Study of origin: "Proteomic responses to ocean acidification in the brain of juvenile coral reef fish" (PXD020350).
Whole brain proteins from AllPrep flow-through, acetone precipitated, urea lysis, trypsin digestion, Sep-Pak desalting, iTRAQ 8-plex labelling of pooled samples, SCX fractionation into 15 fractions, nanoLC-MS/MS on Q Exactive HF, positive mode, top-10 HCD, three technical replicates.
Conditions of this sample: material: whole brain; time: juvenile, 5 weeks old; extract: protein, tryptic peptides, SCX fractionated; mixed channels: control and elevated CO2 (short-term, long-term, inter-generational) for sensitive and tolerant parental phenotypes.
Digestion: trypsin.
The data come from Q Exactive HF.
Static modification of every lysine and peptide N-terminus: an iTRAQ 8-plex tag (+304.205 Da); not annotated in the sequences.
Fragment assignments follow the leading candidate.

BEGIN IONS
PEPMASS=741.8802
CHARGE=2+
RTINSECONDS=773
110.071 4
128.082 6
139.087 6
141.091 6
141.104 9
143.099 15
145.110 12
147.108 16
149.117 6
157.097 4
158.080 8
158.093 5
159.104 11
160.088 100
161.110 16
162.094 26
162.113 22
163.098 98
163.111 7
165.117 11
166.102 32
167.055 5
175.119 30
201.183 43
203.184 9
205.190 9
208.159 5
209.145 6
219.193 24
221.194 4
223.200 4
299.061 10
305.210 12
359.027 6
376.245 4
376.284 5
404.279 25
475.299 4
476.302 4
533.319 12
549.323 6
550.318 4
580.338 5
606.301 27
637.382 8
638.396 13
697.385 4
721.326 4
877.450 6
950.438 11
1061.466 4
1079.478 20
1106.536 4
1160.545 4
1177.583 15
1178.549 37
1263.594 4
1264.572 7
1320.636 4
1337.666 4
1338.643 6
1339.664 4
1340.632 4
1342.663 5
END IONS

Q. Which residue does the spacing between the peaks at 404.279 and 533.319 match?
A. A residue mass of 129.043, that of glutamate (E), matches the observed gap of 129.040.

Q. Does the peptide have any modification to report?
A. None to report.

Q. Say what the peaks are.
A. y1 +R 175.119, y5 606.301, y6 +D 721.326, y8 +TQ 950.438, y9 +E 1079.478, b1 +V 404.279, b2 +E 533.319, b5 +TQD 877.450, b8 +TQA 1177.583, y1-NH3 158.093, y9-H2O 1061.466, a1 376.284, intact tag 305.210

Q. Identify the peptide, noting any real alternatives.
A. VETQDTQAMR - 0.99

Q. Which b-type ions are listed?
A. b1, b2, b5 and b8.

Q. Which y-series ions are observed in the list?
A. y1, y5, y6, y8 and y9.